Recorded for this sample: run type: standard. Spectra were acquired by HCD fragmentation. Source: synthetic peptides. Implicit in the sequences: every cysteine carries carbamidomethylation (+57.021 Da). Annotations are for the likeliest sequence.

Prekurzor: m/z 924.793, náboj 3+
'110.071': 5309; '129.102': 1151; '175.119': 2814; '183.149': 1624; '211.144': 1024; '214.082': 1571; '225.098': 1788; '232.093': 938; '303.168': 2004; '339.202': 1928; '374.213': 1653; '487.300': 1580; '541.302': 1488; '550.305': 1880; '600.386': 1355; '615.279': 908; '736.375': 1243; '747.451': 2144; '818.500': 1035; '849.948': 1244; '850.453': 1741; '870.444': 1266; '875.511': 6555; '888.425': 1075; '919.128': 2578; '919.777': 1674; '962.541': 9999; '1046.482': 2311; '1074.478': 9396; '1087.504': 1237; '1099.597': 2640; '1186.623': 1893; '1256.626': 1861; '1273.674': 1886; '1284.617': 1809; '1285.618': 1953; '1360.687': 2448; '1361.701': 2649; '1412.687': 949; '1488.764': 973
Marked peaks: 175.119: y1 +R; 374.213: y3 +AQ; 487.300: y4 +L; 600.386: y5 +L; 747.451: y6 +F; 818.500: y7 +A; 875.511: y8 +G; 962.541: y9 +S; 1099.597: y10 +H; 550.305: y10++; 1186.623: y11 +S; 1273.674: y12 +S; 1360.687: y13 +S; 1488.764: y14 +Q; 849.948: y16++ +PL; 232.093: b3 +SSG; 888.425: b9; 1074.478: b11 +GE; 1284.617: b13 +PL; 1412.687: b14 +Q; 541.302: y10-H2O++; 1256.626: y12-NH3; 736.375: y14-NH3++; 214.082: b3-H2O; 1046.482: a11; 919.128: prec-NH3+++; 183.149: int PL-CO; 211.144: int PL; 225.098: int SH; 339.202: int PLQ; 110.071: imm(H); 850.453: y16++ iso1; 1285.618: b13 iso1; 1361.701: y13 iso1
Possible sequences: {"SSGVEGRSQGEPLQSSSHSGAFLLAQR": 0.99}
Modifications: none | Theoretical neutral mass: 2771.3587 Da | Intensity explained: 91% | Backbone bonds with an ion: 16 of 26 | Residues whose order the peaks leave open: S1-G3, V4-Q9, G10-E11, P12-L13, A25-Q26